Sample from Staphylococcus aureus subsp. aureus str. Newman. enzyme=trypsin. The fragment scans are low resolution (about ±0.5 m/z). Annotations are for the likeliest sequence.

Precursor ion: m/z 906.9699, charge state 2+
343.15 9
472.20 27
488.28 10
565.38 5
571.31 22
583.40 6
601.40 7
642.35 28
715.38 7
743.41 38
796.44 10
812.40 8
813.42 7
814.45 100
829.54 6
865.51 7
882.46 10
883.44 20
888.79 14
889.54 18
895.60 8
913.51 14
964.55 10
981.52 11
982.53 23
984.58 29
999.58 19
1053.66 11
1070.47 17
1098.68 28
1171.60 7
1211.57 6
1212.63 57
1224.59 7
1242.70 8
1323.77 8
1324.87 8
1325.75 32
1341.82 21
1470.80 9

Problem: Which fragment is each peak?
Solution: 814.45 -> y8 | 1212.63 -> y12 | 743.41 -> y7 | 1325.75 -> y13 | 984.58 -> y10 | 1098.68 -> y11 | 642.35 -> y6 | 472.20 -> y4 | 982.53 -> b10-NH3 | 571.31 -> y5 | 1341.82 -> b14 | 883.44 -> b9-NH3 | 999.58 -> b10 | 1070.47 -> b11 | 913.51 -> y9 | 981.52 -> b10-H2O | 796.44 -> y8-H2O | 488.28 -> b5 | 882.46 -> b9-H2O | 1470.80 -> b15 | 343.15 -> y3 | 1323.77 -> b14-H2O | 812.40 -> b8-NH3 | 1242.70 -> b13 | 895.60 -> y9-H2O | 1171.60 -> b12 | 715.38 -> b7 | 601.40 -> b6 | 1224.59 -> b13-H2O | 583.40 -> b6-H2O | 829.54 -> b8

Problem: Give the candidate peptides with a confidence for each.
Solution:
1) STDALLNNAVATAVETGR(+10)	99%

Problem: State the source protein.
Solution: Pyruvate kinase (pyk, Q99TG5), residues 426 to 443.

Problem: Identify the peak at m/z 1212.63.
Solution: m/z 1212.63: y12, the last 12 residues (NNAVATAVETGR), charge 1+.